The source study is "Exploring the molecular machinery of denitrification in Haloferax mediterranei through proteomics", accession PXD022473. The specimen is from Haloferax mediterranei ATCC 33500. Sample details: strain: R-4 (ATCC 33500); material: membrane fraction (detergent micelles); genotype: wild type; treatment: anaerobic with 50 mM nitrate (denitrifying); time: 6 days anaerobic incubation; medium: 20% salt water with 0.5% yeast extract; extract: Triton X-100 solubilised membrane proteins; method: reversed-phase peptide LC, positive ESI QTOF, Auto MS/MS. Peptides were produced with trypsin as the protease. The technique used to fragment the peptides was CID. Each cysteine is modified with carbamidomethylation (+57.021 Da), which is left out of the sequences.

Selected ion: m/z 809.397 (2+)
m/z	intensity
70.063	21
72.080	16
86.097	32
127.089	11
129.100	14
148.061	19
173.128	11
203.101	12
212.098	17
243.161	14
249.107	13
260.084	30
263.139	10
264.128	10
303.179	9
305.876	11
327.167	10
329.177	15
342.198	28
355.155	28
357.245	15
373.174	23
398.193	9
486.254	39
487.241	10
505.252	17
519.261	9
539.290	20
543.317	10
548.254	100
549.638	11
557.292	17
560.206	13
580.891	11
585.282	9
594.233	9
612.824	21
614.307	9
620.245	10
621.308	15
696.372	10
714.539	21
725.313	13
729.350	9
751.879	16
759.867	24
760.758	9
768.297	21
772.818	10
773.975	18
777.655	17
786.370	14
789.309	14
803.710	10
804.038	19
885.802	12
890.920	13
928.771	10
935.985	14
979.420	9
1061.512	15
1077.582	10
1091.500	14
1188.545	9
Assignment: [Carbamyl]-ESIIAGDIEVPTTTE [0.90]
Mods: carbamylation on the N-terminus
Elemental formula: C68H112N16O29
Monoisotopic mass: 1616.7781 Da
Matched intensity: 38%
Bond coverage: 9 of 14
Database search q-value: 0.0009
Protein's organism: Haloferax mediterranei
Observed mass: 1616.779 Da
Order not shown by the fragments: E1-S2, I8-V10, P11-T13
Assignments: 148.061 y1, 249.107 y2, 548.254 y5, 1061.512 y10, 260.084 b2, 373.174 b3, 486.254 b4, 557.292 b5, 614.307 b6, 729.350 b7, 355.155 b3-H2O, 539.290 b5-H2O, 70.063 imm(P), 72.080 imm(V), 86.097 imm(L/I)